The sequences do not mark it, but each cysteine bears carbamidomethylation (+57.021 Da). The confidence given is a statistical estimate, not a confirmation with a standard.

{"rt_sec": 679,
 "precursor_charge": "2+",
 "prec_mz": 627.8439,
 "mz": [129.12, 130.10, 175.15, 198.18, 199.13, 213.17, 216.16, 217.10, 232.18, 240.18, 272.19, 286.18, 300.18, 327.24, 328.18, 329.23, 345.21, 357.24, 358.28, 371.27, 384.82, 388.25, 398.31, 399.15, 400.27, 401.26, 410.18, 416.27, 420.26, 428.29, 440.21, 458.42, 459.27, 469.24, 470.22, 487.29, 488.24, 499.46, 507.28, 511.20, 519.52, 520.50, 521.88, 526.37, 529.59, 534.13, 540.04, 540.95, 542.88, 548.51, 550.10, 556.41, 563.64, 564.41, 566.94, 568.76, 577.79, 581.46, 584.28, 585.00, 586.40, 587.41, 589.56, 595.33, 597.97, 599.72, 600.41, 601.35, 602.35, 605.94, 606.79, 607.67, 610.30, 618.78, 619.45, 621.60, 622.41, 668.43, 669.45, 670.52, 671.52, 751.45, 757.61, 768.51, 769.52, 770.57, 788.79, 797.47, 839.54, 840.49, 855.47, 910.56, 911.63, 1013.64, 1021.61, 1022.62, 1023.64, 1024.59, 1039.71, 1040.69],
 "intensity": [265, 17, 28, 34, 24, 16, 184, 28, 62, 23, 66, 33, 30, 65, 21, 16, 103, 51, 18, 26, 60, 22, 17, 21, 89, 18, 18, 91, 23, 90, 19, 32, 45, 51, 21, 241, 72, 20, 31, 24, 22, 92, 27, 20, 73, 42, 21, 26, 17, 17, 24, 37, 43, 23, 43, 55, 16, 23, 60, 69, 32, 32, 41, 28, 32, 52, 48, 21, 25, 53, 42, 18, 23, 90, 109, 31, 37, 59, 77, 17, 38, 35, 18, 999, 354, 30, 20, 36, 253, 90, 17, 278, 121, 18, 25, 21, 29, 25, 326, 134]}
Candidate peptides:
  SKEAAPAAEKPR	almost certain, 99%
Theoretical neutral mass: 1253.6728 Da
Bond coverage: 9 of 11
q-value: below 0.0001
From protein: Oxidoreductase, 2OG-Fe(II) oxygenase family protein (TGME49_290920, S8G8I7)
Location: 174-185
Neutral mass: 1253.673 Da
Peaks accounted for:
768.51	y7
769.52	y7 isotope
1039.71	y10
910.56	y9
839.54	y8
487.29	b5
216.16	b2
1040.69	y10 isotope
911.63	y9 isotope
345.21	b3
520.50	y10++
416.27	b4
618.78	p-H2O++
428.29	b9++
840.49	y8 isotope
400.27	y3
488.24	b5 isotope
272.19	y2
327.24	b3-H2O
469.24	b5-H2O
600.41	y5
459.27	a5
671.52	y6
751.45	y7-NH3
198.18	b2-H2O
175.15	y1
1021.61	y10-H2O
388.25	a4
399.15	b4-NH3
601.35	y5 isotope
401.26	y3 isotope
855.47	b9

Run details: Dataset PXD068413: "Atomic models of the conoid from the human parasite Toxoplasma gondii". Derived from Toxoplasma gondii. Cleaved with trypsin. The instrument was Orbitrap Eclipse. Fragment tolerance: 0.5 m/z.